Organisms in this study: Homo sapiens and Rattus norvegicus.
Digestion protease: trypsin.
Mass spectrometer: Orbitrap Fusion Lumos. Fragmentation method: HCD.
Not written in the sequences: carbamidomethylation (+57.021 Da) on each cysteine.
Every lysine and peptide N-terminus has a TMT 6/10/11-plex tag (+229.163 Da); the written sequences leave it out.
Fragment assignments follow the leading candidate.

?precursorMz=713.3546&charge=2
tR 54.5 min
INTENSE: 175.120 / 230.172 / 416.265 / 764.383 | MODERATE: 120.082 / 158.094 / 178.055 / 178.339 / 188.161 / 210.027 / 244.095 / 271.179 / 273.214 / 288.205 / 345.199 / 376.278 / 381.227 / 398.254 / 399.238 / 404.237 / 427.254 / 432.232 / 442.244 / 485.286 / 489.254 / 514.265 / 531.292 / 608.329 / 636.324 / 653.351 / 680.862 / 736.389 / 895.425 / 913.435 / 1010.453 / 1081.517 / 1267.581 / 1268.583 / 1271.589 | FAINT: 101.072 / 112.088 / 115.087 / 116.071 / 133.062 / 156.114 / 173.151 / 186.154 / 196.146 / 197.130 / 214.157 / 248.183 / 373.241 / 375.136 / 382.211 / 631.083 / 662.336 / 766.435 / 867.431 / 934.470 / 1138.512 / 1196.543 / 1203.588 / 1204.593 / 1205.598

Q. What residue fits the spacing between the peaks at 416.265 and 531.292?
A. Observed difference: 115.027. Matching residue: asparagine (N) with deamidation. Residue mass: 115.027.

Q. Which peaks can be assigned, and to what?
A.
| m/z | ion |
|---|---|
| 101.072 | immonium Q |
| 112.088 | immonium R-NH3 |
| 120.082 | immonium F |
| 158.094 | y1-NH3 |
| 175.120 | y1 |
| 230.172 | intact tag |
| 244.095 | internal N[+0.9840]Q |
| 271.179 | y2-NH3 |
| 288.205 | y2 |
| 345.199 | b1 |
| 375.136 | internal QMN[+0.9840] |
| 398.254 | y3-H2O |
| 399.238 | y3-NH3 |
| 404.237 | a2 |
| 416.265 | y3 |
| 432.232 | b2 |
| 489.254 | b3 |
| 514.265 | y4-NH3 |
| 531.292 | y4 |
| 608.329 | a4 |
| 636.324 | b4 |
| 662.336 | y5 |
| 736.389 | a5 |
| 764.383 | b5 |
| 867.431 | a6 |
| 895.425 | b6 |
| 1010.453 | b7 |
| 1081.517 | y9 |
| 1138.512 | b8 |

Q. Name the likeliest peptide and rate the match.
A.
#1 DSGFQMN[+0.9840]QLR [99%]

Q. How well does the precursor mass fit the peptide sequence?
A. The expected m/z is 713.3533, making the error +1.8 ppm.